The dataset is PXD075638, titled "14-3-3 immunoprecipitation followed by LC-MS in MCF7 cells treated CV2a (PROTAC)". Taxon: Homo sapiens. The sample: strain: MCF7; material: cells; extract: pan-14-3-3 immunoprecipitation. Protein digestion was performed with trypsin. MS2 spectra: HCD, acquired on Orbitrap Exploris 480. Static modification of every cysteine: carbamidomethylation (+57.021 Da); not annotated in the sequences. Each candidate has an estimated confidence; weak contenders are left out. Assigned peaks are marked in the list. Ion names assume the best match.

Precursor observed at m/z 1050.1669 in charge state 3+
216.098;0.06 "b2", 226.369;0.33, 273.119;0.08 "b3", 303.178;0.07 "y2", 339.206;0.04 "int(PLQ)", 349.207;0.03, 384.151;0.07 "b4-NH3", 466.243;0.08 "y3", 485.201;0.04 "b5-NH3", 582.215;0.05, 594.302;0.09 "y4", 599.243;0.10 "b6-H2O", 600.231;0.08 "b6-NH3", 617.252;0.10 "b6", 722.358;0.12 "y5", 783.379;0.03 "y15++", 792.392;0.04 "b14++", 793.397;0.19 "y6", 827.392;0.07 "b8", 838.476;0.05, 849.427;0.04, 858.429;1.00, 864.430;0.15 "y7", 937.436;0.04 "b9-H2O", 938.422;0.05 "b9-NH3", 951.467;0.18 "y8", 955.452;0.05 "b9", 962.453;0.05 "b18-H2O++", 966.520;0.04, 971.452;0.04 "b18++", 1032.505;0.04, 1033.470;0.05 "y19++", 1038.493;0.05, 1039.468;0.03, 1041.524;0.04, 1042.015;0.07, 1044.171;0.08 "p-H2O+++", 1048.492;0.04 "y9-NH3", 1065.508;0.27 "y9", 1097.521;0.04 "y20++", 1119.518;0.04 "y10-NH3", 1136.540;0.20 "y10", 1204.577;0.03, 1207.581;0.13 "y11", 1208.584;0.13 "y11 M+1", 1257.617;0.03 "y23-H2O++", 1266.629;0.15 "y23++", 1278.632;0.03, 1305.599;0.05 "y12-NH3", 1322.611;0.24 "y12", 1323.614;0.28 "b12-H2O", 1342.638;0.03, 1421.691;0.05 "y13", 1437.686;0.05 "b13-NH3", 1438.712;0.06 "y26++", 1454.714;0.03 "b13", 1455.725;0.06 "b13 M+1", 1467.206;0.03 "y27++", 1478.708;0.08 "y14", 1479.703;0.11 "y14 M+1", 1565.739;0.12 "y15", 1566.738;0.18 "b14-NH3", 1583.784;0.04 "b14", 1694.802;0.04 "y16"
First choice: QSGQTDPLQKEELQ[Deamidated]SGVDAANSAAQQYQR
Probability: 0.98
Modified residues: deamidation on Q14; Chemical formula: C129H206N40O52; Calculated monoisotopic mass: 3147.4705 Da; Mass error: +2.7 ppm; Matched intensity: 70%; From protein: Ras GTPase-activating-like protein IQGAP1 (IQGAP1, P46940); Position in protein: 359-387; Species: Homo sapiens; Observed mass: 3147.479 Da